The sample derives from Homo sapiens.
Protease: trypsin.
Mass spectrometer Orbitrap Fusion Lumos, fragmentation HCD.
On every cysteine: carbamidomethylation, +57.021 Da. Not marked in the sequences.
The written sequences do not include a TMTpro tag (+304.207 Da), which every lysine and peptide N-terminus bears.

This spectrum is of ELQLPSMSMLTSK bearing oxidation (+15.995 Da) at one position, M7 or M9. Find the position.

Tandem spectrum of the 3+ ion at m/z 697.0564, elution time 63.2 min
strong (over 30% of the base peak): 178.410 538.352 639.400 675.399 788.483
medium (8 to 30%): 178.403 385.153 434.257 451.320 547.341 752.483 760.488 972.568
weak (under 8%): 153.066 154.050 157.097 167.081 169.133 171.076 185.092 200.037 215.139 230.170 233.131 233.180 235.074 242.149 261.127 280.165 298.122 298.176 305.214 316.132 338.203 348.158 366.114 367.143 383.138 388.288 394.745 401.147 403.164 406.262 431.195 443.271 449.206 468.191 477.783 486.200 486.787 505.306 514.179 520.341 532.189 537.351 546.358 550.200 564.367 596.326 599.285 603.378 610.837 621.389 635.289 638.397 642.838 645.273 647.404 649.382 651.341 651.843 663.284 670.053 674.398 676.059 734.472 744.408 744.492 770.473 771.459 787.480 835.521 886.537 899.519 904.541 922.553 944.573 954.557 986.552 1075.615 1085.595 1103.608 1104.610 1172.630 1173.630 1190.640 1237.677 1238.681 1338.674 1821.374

The evidence from y6 at 986.552, b7 at 1103.608 and b8 at 1190.640 fits M9 and not M7. The peptide is ELQLPSMSM(+15.99)LTSK, with the modification on M9.

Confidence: firm, 99%
Marked peaks: y1 = 451.320, y2 = 538.352, y3 = 639.400, y4 = 752.483, y5 = 899.519, y6 = 986.552, y9^2 = 651.341, b1 = 434.257, b2 = 547.341, b3 = 675.399, b4 = 788.483, b6 = 972.568, b7 = 1103.608, b8 = 1190.640, y2-18 = 520.341, y3-18 = 621.389, y4-18 = 734.472, y5-64 = 835.521, y6-64 = 922.553, y9-64 = 1237.677, b4-18 = 770.473, b4-17 = 771.459, b6-18 = 954.557, b7-18 = 1085.595, b8-18 = 1172.630, a1 = 406.262, a3 = 647.404, a4 = 760.488, a6 = 944.573, a7 = 1075.615, PS-28 internal = 157.097, PS-18 internal = 167.081, PS internal = 185.092, LT internal = 215.139, M(+15.99)L-28 internal = 233.131, SM(+15.99) internal = 235.074, LQ internal = 242.149, M(+15.99)L internal = 261.127, LPS-18 internal = 280.165, PSM-18 internal = 298.122, LPS internal = 298.176, PSM internal = 316.132, SM(+15.99)L internal = 348.158, MSM(+15.99) internal = 366.114, PSMS internal = 403.164, SM(+15.99)LT internal = 449.206, PSMSM(+15.99) internal = 550.200, PSMSM(+15.99)L internal = 663.284, intact tag = 305.214, y9^2+i = 651.843, b7+i = 1104.610, b8-18+i = 1173.630